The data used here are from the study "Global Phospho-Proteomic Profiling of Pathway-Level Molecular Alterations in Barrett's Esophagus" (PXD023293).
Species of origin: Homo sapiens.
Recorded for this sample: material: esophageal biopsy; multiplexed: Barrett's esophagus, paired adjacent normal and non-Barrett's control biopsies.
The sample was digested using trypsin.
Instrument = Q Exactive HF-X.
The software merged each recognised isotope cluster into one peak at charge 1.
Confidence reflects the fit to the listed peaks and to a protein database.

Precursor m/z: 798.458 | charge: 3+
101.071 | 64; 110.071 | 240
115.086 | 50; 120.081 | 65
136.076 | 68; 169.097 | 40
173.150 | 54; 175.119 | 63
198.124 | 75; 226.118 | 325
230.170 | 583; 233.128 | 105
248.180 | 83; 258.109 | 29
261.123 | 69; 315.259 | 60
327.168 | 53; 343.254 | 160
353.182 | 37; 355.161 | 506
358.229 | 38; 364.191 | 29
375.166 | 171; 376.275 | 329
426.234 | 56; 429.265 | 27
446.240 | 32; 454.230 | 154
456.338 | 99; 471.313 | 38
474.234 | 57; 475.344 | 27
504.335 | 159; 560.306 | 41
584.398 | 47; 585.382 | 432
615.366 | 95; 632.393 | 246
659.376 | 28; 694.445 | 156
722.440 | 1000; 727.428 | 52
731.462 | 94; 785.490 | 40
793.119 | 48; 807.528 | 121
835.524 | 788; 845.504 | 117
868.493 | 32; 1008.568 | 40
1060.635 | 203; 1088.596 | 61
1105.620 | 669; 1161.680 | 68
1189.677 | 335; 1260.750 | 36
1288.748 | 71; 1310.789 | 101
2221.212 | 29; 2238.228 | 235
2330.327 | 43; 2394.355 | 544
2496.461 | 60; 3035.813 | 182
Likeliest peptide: (+229.16)-LLEHLPQEVPYNVQQK(+229.16)
Confidence: 0.99
Mods: a TMT 6/10/11-plex tag on the N-terminus and a TMT 6/10/11-plex tag on K16 | Molecular formula: C104[13C]8H179N25[15N]2O30 | Share of listed intensity explained: 78% | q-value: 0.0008 | Precursor neutral mass: 2392.352 Da | Order not shown by the fragments: P6-Q7
Peak annotations:
  376.275 y1
  504.335 y2
  632.393 y3
  731.462 y4
  845.504 y5
  1008.568 y6
  1105.620 y7
  343.254 b1
  456.338 b2
  585.382 b3
  722.440 b4
  835.524 b5
  1060.635 b7
  1189.677 b8
  1288.748 b9
  615.366 y3-NH3
  1088.596 y7-NH3
  315.259 a1
  694.445 a4
  807.528 a5
  1161.680 a8
  1260.750 a9
  198.124 internal PQ-CO
  226.118 internal PQ
  233.128 internal PY-CO
  258.109 internal QE
  261.123 internal PY
  355.161 internal PQE
  375.166 internal PYN
  454.230 internal PQEV
  474.234 internal VPYN
  101.071 immonium Q
  110.071 immonium H
  136.076 immonium Y
  230.170 intact tag